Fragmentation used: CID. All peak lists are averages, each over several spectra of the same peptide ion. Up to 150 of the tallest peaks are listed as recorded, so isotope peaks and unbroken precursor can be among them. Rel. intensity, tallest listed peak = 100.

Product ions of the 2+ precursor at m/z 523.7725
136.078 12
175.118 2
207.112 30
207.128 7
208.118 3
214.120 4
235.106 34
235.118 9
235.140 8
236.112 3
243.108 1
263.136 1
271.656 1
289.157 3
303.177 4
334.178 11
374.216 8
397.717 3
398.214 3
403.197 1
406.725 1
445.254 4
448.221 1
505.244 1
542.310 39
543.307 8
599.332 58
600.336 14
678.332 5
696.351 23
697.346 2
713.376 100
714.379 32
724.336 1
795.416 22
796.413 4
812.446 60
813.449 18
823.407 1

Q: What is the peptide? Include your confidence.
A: AYVNGPAAQR (99%)

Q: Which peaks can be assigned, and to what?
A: Imm-Y 136.078; y(1) 175.118; a(2) 207.112; a(2) isotope 208.118; int VN 214.120; b(2) 235.106; b(2) isotope 236.112; y(5)-NH3 2+ 263.136; y(5) 2+ 271.656; y(2) 303.177; b(3) 334.178; y(3) 374.216; y(8) 2+ 406.725; y(4) 445.254; b(4) 448.221; b(5) 505.244; y(5) 542.310; y(5) isotope 543.307; y(6) 599.332; y(6) isotope 600.336; y(7)-NH3 696.351; y(7)-NH3 isotope 697.346; y(7) 713.376; y(7) isotope 714.379; y(8)-NH3 795.416; y(8)-NH3 isotope 796.413; y(8) 812.446; y(8) isotope 813.449

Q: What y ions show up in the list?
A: y1, y2, y3, y4, y5, y6, y7 and y8.